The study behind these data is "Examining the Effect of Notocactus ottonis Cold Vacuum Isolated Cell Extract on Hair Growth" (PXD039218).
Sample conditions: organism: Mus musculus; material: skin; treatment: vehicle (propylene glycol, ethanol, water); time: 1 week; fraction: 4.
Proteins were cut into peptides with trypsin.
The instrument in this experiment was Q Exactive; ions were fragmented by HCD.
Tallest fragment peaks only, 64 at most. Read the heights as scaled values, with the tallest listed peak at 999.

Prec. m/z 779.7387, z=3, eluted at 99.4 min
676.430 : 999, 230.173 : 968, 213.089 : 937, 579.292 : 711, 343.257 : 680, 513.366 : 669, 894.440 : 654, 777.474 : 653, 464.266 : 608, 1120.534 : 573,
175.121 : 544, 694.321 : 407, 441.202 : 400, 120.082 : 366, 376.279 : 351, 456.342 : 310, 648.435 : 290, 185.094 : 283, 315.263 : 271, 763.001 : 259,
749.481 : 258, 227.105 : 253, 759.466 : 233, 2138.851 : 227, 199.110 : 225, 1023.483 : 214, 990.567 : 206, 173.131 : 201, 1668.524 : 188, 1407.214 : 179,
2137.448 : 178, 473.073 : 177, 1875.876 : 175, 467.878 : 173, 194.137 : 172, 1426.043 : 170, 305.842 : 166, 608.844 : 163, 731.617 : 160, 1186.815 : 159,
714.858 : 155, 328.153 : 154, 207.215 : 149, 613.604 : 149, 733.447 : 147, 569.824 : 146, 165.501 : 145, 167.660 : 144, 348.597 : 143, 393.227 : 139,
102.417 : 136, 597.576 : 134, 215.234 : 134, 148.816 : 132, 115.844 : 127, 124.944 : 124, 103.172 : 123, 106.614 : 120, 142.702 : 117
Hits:
  (+229.16)-IIGYTPDLDPETVDDAFAR (firm)
Mods: a TMT 6/10/11-plex tag on the N-terminus | Formula: C102[13C]4H162N23[15N]O35 | Calculated mass: 2336.1739 Da | Mass error: +8.7 ppm | Bonds covered: 13 of 18 | Source protein: 72 kDa type IV collagenase (Mmp2, P33434) | Precursor neutral mass: 2336.194 Da | Order taken from the database: P6-D9, T12-V13, F17-A18
Peak annotations: 175.121 (y_1+) | 393.227 (y_3+) | 464.266 (y_4+) | 579.292 (y_5+) | 694.321 (y_6+) | 894.440 (y_8+) | 1023.483 (y_9+) | 1120.534 (y_10+) | 343.257 (b_1+) | 456.342 (b_2+) | 513.366 (b_3+) | 676.430 (b_4+) | 777.474 (b_5+) | 759.466 (b_5-H2O+) | 315.263 (a_1+) | 648.435 (a_4+) | 749.481 (a_5+) | 185.094 (int. PD-CO) | 199.110 (int. TP) | 213.089 (int. PD) | 227.105 (int. PE) | 328.153 (int. PET) | 441.202 (int. PDLD) | 120.082 (imm(F)) | 230.173 (tag ion)